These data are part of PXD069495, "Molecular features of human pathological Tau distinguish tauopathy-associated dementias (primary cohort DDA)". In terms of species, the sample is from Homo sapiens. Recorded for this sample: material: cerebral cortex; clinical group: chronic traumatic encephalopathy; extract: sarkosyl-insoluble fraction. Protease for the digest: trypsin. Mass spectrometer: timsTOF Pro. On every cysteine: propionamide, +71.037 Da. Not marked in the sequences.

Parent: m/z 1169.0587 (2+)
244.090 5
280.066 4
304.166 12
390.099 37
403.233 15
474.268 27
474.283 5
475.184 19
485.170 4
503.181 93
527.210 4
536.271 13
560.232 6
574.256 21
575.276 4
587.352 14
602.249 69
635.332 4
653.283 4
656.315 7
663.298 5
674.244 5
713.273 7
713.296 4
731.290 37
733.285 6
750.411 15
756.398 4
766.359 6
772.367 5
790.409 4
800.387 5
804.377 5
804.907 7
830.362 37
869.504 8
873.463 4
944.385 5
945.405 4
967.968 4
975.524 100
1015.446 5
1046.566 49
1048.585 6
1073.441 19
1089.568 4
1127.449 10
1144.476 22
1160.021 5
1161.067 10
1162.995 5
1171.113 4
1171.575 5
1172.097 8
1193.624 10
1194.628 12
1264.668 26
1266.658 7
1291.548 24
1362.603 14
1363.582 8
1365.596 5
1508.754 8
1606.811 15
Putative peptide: [Formyl]-DMDLVEVNEAFAPQYLAVER
Conf.: highly likely
Chemical formula: C103H157N25O35S
Organism: Homo sapiens
Precursor neutral mass: 2336.103 Da
Order not shown by the fragments: D1-D3, P13-Q14, E19-R20
Peak assignments:
304.17  y2
403.23  y3
474.27  y4
587.35  y5
750.41  y6
975.52  y8
1046.57  y9
1193.62  y10
1264.67  y11
1606.81  y14
390.10  b3
503.18  b4
602.25  b5
731.29  b6
830.36  b7
944.39  b8
1073.44  b9
1144.48  b10
1291.55  b11
1362.60  b12
485.17  b4-H2O
713.27  b6-H2O
1127.45  b10-NH3
475.18  a4
574.26  a5
1194.63  y10 iso1